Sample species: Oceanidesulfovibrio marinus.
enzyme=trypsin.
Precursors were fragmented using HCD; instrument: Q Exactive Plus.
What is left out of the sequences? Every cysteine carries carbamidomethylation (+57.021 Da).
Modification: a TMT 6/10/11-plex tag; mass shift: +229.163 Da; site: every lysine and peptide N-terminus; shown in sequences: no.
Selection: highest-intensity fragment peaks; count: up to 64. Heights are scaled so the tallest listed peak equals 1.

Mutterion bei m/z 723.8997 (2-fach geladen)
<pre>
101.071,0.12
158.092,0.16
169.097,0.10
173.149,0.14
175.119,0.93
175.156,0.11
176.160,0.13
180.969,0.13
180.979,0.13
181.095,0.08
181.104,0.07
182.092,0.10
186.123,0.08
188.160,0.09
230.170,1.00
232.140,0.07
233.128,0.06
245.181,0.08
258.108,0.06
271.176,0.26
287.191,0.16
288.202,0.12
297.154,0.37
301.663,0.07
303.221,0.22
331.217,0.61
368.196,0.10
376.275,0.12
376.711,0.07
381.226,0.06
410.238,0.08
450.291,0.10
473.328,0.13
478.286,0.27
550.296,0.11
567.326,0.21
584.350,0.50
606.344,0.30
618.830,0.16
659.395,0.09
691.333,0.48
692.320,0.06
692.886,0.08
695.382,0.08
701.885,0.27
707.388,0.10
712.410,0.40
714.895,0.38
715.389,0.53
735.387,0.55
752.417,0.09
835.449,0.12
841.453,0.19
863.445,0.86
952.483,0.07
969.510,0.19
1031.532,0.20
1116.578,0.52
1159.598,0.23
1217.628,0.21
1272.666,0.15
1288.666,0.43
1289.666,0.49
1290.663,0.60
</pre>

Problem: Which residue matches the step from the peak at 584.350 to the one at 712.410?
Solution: Delta = 128.060; match: glutamine (Q) (residue mass 128.059).

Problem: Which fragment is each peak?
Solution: 175.12 (y_1) | 288.20 (y_2) | 584.35 (y_5) | 712.41 (y_6) | 841.45 (y_7) | 969.51 (y_8) | 1116.58 (y_9) | 331.22 (b_1) | 478.29 (b_2) | 606.34 (b_3) | 735.39 (b_4) | 863.45 (b_5) | 1031.53 (b_7) | 1159.60 (b_8) | 1272.67 (b_9) | 158.09 (y_1-NH3) | 271.18 (y_2-NH3) | 567.33 (y_5-NH3) | 695.38 (y_6-NH3) | 952.48 (y_8-NH3) | 303.22 (a_1) | 450.29 (a_2) | 707.39 (a_4) | 835.45 (a_5) | 714.90 (prec-H2O 2+) | 715.39 (prec-NH3 2+) | 169.10 (internal PA) | 258.11 (internal QE) | 297.15 (internal QPA) | 410.24 (internal PAQL) | 101.07 (Q immonium) | 230.17 (tag ion)

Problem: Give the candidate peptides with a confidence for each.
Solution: TFQEQPAQLR
Confidence in the match: confident
Other candidates: none

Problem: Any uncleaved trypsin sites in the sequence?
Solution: Zero.

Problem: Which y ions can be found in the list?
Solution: y1, y2, y5, y6, y7, y8 and y9.

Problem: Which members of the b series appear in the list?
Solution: b1, b2, b3, b4, b5, b7, b8 and b9.

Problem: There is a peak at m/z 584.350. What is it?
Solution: m/z 584.350: y_5, the last 5 residues (PAQLR), charge 1+.